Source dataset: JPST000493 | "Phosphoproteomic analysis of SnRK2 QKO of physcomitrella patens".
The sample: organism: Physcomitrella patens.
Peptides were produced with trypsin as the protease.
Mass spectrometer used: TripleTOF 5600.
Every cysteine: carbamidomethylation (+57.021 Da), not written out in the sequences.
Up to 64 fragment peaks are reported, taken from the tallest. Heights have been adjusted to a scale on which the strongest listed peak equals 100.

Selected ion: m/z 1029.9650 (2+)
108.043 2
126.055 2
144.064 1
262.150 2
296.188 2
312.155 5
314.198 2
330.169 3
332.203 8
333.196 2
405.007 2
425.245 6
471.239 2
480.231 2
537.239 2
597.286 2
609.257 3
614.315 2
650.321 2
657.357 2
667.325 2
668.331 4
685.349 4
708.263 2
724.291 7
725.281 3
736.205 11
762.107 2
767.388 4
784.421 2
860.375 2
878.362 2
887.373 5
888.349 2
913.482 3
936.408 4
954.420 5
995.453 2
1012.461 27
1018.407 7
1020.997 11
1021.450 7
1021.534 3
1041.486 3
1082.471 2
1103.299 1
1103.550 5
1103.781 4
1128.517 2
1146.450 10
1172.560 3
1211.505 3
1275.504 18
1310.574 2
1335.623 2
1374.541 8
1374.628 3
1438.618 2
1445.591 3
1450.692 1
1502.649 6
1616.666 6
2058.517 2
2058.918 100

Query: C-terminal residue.
That is arginine (R).

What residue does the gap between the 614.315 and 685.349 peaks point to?
A residue mass of 71.037, that of alanine (A), matches the observed gap of 71.034.

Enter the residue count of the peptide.
Number of residues: 18.

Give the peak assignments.
  262.150 y_2
  312.155 b_3-H2O
  330.169 b_3
  425.245 b_4-H2O
  480.231 y_4
  597.286 b_6-NH3
  609.257 y_5
  614.315 b_6
  657.357 a_7
  668.331 b_7-NH3
  685.349 b_7
  724.291 y_6
  767.388 b_8-NH3
  784.421 b_8
  887.373 y_7
  1018.407 y_8
  1021.450 precursor-NH3++
  1146.450 y_9
  1172.560 b_11
  1211.505 y_10-CH4SO
  1275.504 y_10
  1310.574 y_11-CH4SO
  1335.623 b_12
  1374.541 y_11
  1438.618 y_13-CH4SO
  1445.591 y_12
  1502.649 y_13
  1616.666 y_14
  2058.918 precursor

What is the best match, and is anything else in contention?
1. DLTLNGAVEQMYDEM[Oxidation]ASR, probability 90%